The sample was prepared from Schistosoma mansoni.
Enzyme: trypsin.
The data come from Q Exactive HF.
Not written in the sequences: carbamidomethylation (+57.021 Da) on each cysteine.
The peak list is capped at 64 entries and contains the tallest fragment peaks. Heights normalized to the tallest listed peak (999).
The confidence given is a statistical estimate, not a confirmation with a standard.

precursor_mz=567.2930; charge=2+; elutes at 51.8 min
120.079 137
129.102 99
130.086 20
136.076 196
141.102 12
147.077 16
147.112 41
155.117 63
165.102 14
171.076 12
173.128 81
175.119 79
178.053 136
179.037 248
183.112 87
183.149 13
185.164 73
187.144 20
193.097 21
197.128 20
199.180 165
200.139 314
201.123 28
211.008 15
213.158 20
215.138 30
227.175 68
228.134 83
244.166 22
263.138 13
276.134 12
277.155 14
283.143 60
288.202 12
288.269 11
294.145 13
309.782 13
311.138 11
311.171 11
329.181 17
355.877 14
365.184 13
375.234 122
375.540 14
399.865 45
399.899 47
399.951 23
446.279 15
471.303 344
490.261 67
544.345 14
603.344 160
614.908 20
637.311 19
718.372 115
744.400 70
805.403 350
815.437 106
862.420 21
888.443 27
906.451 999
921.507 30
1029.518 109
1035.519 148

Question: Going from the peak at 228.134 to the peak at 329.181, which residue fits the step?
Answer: Difference 101.047, in line with threonine (T) (residue mass 101.048).

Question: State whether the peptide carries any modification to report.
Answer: No modifications to list.

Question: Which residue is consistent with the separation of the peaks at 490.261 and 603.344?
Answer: gap=113.083; residue=leucine or isoleucine (L/I); residue mass=113.084

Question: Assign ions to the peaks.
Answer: y1 175.12, y2 288.20, y3 375.23, y4 490.26, y5 603.34, y6 718.37, y7 805.40, y8 906.45, b2 228.13, b3 329.18, y8-H2O 888.44, b3-H2O 311.17, a2 200.14, int(SL-CO) 173.13, int(SL-H2O) 183.11, int(LT-CO) 187.14, int(LT-H2O) 197.13, int(SL) 201.12, int(LT) 215.14

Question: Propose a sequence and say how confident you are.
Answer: {"NLTSDLDSLR": 0.99}

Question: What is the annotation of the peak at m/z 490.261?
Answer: The peak at m/z 490.261 is y4: the last 4 residues (DSLR), charge 1+.

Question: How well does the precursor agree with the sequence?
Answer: By calculation the m/z is 567.2935, which means an error of -0.9 ppm.

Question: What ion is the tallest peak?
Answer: What appears at m/z 906.451 is y8, namely the last 8 residues (TSDLDSLR), charge 1+.